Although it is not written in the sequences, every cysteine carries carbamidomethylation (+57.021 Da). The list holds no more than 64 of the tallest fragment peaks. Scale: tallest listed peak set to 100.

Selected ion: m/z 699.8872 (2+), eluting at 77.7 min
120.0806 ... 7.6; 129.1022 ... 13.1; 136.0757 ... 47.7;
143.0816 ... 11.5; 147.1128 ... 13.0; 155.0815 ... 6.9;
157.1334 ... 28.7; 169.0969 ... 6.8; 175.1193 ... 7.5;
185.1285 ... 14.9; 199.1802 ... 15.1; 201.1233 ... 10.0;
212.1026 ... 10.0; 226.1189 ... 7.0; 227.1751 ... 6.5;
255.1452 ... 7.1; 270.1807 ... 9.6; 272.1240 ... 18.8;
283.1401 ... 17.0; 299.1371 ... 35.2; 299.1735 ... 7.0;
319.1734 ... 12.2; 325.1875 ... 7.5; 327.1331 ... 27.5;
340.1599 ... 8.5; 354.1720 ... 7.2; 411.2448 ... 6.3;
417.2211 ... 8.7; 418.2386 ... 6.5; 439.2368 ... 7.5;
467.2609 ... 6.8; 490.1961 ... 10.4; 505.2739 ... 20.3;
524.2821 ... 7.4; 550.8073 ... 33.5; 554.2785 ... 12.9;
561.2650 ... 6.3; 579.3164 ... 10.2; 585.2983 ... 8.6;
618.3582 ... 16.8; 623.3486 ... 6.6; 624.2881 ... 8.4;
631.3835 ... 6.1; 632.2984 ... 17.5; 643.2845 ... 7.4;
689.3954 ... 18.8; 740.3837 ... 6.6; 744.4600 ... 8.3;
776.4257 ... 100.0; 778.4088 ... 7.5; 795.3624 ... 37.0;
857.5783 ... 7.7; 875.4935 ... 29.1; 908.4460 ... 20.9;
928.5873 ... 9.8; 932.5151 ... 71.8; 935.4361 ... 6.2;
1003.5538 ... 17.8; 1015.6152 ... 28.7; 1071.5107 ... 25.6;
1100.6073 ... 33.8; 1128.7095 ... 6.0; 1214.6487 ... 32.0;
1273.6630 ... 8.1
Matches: {"ALGGPAGVSALSVSGR": "80%", "ALGGPAGVSAISVSGR": "15%"}
Leucine and isoleucine cannot be told apart here.
Neutral mass: 1397.760 Da
What each peak is (top candidate): 155.0815: int. GP | 157.1334: a2 | 169.0969: int. PA | 175.1193: y1 | 185.1285: b2 | 201.1233: int. LS | 212.1026: int. GGP | 226.1189: int. GPA | 283.1401: int. GGPA | 299.1735: b4 | 319.1734: y3 | 325.1875: int. LGGP | 418.2386: y4 | 467.2609: b6 | 505.2739: y5 | 524.2821: b7 | 550.8073: y12 2+ | 579.3164: y13 2+ | 618.3582: y6 | 623.3486: b8 | 689.3954: y7 | 776.4257: y8 | 875.4935: y9 | 932.5151: y10 | 1003.5538: y11 | 1100.6073: y12 | 1214.6487: y14
Likely co-fragmented peptide: YYYLYAEDAAR [z=2] - 327.1331: b2 | 490.1961: b3 | 561.2650: y5 | 632.2984: y6 | 795.3624: y7 | 908.4460: y8 | 1071.5107: y9

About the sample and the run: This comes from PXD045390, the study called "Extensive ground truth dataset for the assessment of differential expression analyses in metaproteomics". The peptides come from proteins digested with trypsin. Spectra from Orbitrap Exploris 480, fragmentation method HCD.